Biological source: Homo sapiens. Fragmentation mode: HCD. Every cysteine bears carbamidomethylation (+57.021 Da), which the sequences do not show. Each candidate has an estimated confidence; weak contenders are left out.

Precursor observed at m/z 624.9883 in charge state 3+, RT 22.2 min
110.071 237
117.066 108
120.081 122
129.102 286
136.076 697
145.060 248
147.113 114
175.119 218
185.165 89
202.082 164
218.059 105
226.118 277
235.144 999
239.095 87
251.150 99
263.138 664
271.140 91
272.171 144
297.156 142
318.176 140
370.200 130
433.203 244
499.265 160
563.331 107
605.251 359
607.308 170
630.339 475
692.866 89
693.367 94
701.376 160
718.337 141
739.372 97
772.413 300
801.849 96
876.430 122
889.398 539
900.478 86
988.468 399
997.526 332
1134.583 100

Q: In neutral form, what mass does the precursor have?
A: Taking the proton mass 1.00728 off the m/z and then multiplying by 3 gives 1871.943 Da.

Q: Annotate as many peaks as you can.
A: 175.119 is y1 +R, 630.339 is y5, 701.376 is y6 +A, 772.413 is y7 +A, 900.478 is y8 +Q, 997.526 is y9 +P, 499.265 is y9(2+), 1134.583 is y10 +H, 692.866 is y12(2+) +HI, 145.060 is b2 +SG, 202.082 is b3 +G, 739.372 is b8, 876.430 is b9 +H, 117.066 is a2, 271.140 is internal-QAA, 297.156 is internal-PQA, 110.071 is imm(H), 693.367 is y12(2+) M+1

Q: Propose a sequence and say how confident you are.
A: SGGSTVHIHPQAAPVVCR 0.99

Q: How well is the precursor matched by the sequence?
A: Computed m/z 624.9881, giving +0.3 ppm error.